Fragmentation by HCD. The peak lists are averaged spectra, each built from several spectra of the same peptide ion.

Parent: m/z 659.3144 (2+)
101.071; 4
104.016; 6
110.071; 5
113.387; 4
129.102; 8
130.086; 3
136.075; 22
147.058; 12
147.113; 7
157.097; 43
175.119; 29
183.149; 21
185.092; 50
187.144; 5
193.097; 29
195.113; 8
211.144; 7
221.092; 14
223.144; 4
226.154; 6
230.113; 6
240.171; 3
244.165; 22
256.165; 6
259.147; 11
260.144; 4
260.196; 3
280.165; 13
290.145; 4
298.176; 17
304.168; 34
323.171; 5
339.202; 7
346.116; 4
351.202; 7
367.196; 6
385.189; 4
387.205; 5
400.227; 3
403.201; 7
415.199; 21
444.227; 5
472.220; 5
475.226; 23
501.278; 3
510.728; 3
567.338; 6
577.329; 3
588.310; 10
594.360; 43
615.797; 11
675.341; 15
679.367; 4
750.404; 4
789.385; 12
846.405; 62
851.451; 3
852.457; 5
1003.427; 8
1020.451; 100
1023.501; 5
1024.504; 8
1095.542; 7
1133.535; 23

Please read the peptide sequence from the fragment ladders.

Converting the precursor at m/z 659.3144 (2+) to neutral mass gives 1316.614 Da.

y series (read from the C-terminus; start 19.018, water plus a proton):
y1 175.119: +156.101 = R
y2 290.145: +115.026 = D
y4 475.226: +185.081 = a gap consistent with A + N, or G + Q
y5 588.310: +113.084 = L/I
y6 675.341: +87.031 = S
y7 789.385: +114.044 = N
y8 846.405: +57.020 = G
y 1020.451: +174.046 = a gap consistent with A + C, or S + S
y 1133.535: +113.084 = L/I
MH+ minus the last y ion: 184.09 = a gap consistent with P + S

In the b series, reading runs from the N-terminus and begins at a proton (1.007):
b2 185.092: +184.085 = a gap consistent with P + S
b3 298.176: +113.084 = L/I
b 472.220: +174.044 = a gap consistent with A + C

Sequence with mass gaps: <184.085>L<174.044>GNSL<185.081>DR. Any L could be I.

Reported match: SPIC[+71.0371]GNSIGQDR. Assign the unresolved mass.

- SP: calculated 184.085, observed 184.085
- C[+71.0371]: calculated 174.046, observed 174.044
- GQ: calculated 185.080, observed 185.081
The whole peptide comes to 1316.614 Da, against 1316.614 measured.

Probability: 99%
Peak labels: imm. Q (101.07); a2 (157.10); y1 (175.12); int PI-CO (183.15); b2 (185.09); int PI (211.14); b3-H2O (280.17); y2 (290.15); b3 (298.18); int C[+71.0371]GN (346.12); int PIC[+71.0371] (385.19); a4 (444.23); b4 (472.22); y4 (475.23); y9²⁺ (510.73); y5 (588.31); y11²⁺ (615.80); y6 (675.34); y7 (789.39); y8 (846.41); y9-NH3 (1003.43); y9 (1020.45); y10 (1133.54)